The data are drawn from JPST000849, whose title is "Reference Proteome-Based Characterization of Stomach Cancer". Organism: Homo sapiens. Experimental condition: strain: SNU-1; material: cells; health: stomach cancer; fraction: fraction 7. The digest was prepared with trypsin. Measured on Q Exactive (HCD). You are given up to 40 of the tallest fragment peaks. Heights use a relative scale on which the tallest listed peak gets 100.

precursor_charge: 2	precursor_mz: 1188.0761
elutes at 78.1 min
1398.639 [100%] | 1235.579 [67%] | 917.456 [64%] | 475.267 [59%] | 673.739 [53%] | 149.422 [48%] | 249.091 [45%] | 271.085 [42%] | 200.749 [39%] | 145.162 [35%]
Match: IIM[+15.9949]TSSASGIYGNFGQANYSAAK[+8.0142] (60%)
Neutral mass: 2374.138 Da
Peak identities: {"917.456": "y(9)", "1235.579": "y(12)", "1398.639": "y(13)", "475.267": "b(4)", "249.091": "int M[+15.9949]T"}